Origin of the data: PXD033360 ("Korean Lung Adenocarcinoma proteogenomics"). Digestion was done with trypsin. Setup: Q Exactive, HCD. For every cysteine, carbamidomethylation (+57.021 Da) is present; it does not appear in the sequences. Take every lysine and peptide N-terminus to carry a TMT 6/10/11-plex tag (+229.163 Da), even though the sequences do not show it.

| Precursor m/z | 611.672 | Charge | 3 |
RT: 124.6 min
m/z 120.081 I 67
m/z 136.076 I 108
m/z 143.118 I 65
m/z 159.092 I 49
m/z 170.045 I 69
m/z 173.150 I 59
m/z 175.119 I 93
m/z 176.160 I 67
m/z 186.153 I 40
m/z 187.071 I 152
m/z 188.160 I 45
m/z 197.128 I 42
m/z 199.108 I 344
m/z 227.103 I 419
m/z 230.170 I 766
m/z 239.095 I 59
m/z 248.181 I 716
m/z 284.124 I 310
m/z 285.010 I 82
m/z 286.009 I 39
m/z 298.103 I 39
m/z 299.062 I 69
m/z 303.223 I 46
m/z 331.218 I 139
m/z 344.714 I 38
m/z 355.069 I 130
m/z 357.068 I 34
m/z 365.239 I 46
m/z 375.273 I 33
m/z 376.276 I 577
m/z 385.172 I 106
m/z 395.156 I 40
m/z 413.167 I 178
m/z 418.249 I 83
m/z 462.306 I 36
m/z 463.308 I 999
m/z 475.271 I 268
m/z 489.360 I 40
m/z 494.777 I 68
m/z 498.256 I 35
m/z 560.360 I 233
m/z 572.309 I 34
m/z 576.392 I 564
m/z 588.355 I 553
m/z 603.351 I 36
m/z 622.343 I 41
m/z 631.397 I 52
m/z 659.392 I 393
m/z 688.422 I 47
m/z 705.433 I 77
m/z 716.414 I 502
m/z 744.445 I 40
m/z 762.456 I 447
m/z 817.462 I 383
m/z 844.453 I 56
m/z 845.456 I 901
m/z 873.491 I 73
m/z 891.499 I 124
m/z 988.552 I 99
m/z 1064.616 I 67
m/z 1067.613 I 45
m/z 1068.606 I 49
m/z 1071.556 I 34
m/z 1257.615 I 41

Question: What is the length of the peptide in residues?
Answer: 14 residues long.

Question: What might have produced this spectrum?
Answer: TSGLAGEPEGELSK, probability 99%

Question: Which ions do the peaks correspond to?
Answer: 463.308 -> y2, 845.456 -> b7, 230.170 -> whole tag, 376.276 -> y1, 576.392 -> y3, 588.355 -> b4, 716.414 -> b6, 762.456 -> y5, 227.103 -> int(EP), 659.392 -> b5, 817.462 -> a7, 199.108 -> int(EP-CO), 284.124 -> int(GEP), 475.271 -> b3, 560.360 -> a4, 413.167 -> int(GEPE), 187.071 -> int(GE), 331.218 -> b1, 891.499 -> y6, 988.552 -> y7, 418.249 -> b2, 705.433 -> y4, 873.491 -> y6-H2O, 494.777 -> y7 2+, 631.397 -> a5, 688.422 -> a6, 303.223 -> a1, 1257.615 -> b11, 744.445 -> y5-H2O, 1071.556 -> b9